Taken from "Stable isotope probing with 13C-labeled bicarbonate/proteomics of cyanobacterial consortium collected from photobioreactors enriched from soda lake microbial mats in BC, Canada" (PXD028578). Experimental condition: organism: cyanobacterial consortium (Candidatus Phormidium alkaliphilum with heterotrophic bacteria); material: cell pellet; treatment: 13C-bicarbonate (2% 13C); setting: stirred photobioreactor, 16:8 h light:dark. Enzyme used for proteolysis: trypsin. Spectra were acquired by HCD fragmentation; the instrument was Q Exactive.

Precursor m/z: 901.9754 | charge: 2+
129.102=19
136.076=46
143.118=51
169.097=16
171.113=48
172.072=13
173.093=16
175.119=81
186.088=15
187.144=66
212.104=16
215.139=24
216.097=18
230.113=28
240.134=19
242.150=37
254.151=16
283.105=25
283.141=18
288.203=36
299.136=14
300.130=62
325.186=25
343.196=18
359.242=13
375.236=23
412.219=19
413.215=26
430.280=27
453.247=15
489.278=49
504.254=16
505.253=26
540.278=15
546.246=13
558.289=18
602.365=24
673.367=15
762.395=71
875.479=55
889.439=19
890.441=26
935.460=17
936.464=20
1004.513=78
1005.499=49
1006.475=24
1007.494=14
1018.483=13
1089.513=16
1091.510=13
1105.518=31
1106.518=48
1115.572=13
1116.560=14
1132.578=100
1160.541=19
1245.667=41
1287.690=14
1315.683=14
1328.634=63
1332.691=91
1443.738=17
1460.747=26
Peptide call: AVATQSLQELC[+57.0215]INSIR
Certainty: 99%
Alternative assignments: nothing close
Explained intensity: 52%
Backbone bonds with an ion: 14 of 15
Precursor neutral mass: 1801.936 Da
Annotation: y1+ (175.119) | y2+ (288.203) | y3+ (375.236) | y4+ (489.278) | y5+ (602.365) | y6+ (762.395) | y7+ (875.479) | y8+ (1004.513) | y9+ (1132.578) | y10+ (1245.667) | y11+ (1332.691) | y12+ (1460.747) | b2+ (171.113) | b3+ (242.150) | b4+ (343.196) | b6+ (558.289) | y11-NH3+ (1315.683) | y12-NH3+ (1443.738) | b4-H2O+ (325.186) | b5-H2O+ (453.247) | b6-H2O+ (540.278) | a2+ (143.118) | internal AT (173.093) | internal TQ-H2O (212.104) | internal QS (216.097) | internal TQ (230.113)